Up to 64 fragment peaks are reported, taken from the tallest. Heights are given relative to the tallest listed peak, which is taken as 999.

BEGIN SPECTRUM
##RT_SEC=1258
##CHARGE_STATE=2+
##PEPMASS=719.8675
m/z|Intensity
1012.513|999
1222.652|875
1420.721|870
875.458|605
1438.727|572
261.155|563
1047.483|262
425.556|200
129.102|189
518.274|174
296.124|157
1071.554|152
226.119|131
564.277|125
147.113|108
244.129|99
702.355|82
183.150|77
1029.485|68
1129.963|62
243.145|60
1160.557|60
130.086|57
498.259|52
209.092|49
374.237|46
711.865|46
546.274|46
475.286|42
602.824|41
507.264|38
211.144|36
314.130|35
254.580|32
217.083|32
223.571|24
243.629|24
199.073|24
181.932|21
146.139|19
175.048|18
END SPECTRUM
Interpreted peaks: 147.113 [y1] | 261.155 [y2] | 374.237 [y3] | 475.286 [y4] | 875.458 [y8] | 1012.513 [y9] | 1222.652 [y11] | 217.083 [b2] | 314.130 [b3] | 564.277 [b5] | 129.102 [y1-H2O] | 130.086 [y1-NH3] | 243.145 [y2-H2O] | 244.129 [y2-NH3] | 602.824 [y11-H2O++] | 199.073 [b2-H2O] | 296.124 [b3-H2O] | 1047.483 [b10-H2O] | 1160.557 [b11-H2O] | 1438.727 [prec] | 183.150 [internal PL-CO] | 211.144 [internal PL]
First choice: ESPLHGTQNTINK [0.99]
PTMs: none | Calculated monoisotopic mass: 1437.7212 Da | Precursor mass error: -0.5 ppm | Intensity explained: 71% | Taxon: Gallus gallus | Observed mass: 1437.720 Da | Order not fixed by the main ion series: E1-S2, G6-N9

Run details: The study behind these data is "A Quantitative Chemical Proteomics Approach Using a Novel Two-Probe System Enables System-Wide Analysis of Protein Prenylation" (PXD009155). Species listed for the study: Homo sapiens and Mus musculus. enzyme=trypsin. Instrument used: Q Exactive.